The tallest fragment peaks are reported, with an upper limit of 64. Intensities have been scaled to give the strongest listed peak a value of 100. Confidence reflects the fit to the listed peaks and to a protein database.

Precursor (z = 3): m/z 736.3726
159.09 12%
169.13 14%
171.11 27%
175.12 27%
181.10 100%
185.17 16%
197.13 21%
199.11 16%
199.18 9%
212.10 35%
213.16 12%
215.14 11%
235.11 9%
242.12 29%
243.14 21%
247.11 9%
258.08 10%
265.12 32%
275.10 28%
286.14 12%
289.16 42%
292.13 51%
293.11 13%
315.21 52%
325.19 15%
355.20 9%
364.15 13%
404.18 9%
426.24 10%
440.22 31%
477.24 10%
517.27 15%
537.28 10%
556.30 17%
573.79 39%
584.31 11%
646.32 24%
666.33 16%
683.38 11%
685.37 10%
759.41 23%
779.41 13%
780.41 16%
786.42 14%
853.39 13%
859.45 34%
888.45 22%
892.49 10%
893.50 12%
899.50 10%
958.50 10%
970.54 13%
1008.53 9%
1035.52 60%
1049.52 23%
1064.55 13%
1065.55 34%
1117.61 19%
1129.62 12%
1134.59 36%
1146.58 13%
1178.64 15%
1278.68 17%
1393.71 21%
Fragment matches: no ion series assigned
Assignment: unidentified
Neutral mass: 2206.096 Da

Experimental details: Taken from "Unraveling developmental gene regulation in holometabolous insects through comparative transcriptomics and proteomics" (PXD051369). Sample origin: Bombyx mori. The sample: material: whole animal; time: egg, freshly laid (white); stage: egg. Enzyme used for proteolysis: trypsin. For these measurements the instrument was Orbitrap Exploris 480 and fragmentation was done by HCD.